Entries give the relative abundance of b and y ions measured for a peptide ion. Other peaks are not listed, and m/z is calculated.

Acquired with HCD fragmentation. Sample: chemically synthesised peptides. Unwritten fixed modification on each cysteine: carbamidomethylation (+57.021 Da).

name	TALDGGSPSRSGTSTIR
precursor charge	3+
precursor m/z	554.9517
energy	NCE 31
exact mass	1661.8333
m/z,RA,label
173.092,295,b2
175.119,50,y1
286.176,38,b3
401.203,30,b4
531.289,94,y10++
574.805,27,y11++
594.286,14,b13++
603.315,76,y12++
631.826,673,y13++
689.339,1000,y14++
745.882,853,y15++
781.400,70,y16++
END

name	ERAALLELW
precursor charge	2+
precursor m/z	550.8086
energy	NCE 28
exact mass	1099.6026
m/z,RA,label
205.097,591,y1
286.151,9,b2
318.181,349,y2
327.700,22,b6++
392.222,64,b7++
428.225,18,b4
447.224,12,y3
448.764,14,b8++
541.309,80,b5
560.308,5,y4
654.393,188,b6
783.436,1000,b7
896.520,861,b8
END

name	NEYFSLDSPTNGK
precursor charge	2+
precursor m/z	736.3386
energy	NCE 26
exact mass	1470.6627
m/z,RA,label
147.113,25,y1
204.134,70,y2
244.093,849,b2
318.177,54,y3
407.156,969,b3
419.225,16,y4
516.278,307,y5
533.264,30,y10++
554.225,103,b4
603.310,361,y6
614.796,52,y11++
641.257,54,b5
718.337,536,y7
754.341,15,b6
831.421,307,y8
869.368,26,b7
918.453,1000,y9
956.400,25,b8
1065.521,935,y10
1228.584,656,y11
END